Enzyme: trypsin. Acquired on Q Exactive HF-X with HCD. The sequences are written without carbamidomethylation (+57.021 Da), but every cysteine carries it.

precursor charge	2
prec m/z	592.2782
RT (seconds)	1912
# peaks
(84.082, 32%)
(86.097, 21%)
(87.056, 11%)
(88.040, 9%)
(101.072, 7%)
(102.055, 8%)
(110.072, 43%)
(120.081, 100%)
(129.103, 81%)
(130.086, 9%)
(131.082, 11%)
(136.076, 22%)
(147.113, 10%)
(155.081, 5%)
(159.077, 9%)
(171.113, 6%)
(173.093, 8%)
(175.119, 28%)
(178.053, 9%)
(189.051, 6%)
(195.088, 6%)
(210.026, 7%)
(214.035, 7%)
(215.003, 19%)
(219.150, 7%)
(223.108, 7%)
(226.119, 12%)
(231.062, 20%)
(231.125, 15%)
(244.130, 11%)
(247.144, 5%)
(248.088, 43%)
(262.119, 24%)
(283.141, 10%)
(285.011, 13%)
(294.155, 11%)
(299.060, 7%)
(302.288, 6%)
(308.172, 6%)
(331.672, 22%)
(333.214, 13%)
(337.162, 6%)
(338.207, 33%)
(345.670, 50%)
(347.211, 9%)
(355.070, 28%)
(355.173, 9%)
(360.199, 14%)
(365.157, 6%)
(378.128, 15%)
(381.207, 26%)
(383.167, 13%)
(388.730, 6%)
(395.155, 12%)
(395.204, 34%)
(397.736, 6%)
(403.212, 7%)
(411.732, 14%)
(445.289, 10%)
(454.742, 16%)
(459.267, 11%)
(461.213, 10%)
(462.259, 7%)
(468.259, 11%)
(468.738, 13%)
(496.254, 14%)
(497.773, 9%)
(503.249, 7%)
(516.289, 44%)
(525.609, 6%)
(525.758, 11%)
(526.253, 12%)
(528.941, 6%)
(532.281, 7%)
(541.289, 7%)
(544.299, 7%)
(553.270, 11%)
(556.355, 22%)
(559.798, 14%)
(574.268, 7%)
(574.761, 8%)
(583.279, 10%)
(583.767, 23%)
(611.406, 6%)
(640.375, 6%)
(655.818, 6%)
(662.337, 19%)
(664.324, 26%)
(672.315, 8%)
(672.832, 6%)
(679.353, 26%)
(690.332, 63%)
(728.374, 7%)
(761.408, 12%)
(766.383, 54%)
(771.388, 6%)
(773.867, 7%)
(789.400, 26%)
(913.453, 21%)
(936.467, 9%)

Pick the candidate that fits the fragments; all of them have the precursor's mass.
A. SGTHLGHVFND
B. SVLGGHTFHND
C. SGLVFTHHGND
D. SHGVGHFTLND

A = SGTHLGHVFND. The matched b and y ions number 12 for A, 4 for B, 4 for C and 4 for D.

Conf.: 99%
Fragment matches:
86.097 L/I immonium
87.056 N immonium
88.040 D immonium
110.072 H immonium
120.081 F immonium
231.062 y2-NH3
248.088 y2
294.155 internal GHV
308.172 internal HLG
345.670 b7 2+
355.173 a4
365.157 b4-H2O
378.128 y3-NH3
383.167 b4
395.155 y3
395.204 b8 2+
461.213 y8-NH3 2+
468.259 a5
468.738 b9 2+
496.254 b5
525.758 b10 2+
553.270 b6
583.279 precursor-H2O 2+
583.767 precursor-NH3 2+
662.337 a7
672.315 b7-H2O
690.332 b7
761.408 a8
771.388 b8-H2O
789.400 b8
936.467 b9